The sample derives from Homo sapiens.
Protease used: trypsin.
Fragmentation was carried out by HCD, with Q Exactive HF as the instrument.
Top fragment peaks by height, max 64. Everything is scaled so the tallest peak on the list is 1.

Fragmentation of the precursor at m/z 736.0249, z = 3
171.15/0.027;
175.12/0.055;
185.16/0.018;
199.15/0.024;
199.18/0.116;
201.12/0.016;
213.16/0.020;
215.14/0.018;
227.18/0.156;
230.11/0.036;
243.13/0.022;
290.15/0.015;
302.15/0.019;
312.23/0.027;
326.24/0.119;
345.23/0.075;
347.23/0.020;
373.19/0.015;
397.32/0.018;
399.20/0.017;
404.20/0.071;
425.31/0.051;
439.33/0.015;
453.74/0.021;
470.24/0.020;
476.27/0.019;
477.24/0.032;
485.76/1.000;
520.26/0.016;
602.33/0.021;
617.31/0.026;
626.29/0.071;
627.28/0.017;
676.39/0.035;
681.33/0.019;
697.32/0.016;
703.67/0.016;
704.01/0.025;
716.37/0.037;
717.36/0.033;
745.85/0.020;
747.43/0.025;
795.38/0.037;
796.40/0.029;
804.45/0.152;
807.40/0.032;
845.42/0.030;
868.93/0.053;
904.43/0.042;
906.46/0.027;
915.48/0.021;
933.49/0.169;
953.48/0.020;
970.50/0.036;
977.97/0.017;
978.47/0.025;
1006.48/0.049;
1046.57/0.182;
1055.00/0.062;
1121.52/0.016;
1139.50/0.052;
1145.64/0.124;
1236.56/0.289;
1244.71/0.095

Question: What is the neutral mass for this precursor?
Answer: Evaluating 3 × (m/z − 1.00728) gives 2205.053 Da.

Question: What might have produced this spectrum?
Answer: PPGFAFVEFEDPRDAADAVR
Posterior probability: 99%

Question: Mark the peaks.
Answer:
* 175.12 = y1
* 345.23 = y3
* 602.33 = y6
* 717.36 = y7
* 970.50 = y9
* 485.76 = y9++
* 681.33 = y12++
* 745.85 = y13++
* 795.38 = y14++
* 868.93 = y15++
* 904.43 = y16++
* 977.97 = y17++
* 1006.48 = y18++
* 1055.00 = y19++
* 703.67 = y19+++
* 399.20 = b4
* 470.24 = b5
* 617.31 = b6
* 716.37 = b7
* 845.42 = b8
* 1121.52 = b10
* 1236.56 = b11
* 953.48 = y9-NH3
* 477.24 = y9-NH3++
* 302.15 = internal PGF
* 373.19 = internal PGFA
* 520.26 = internal PGFAF
* 626.29 = internal PRDAAD
* 704.01 = y19+++ iso1
* 978.47 = y17++ iso1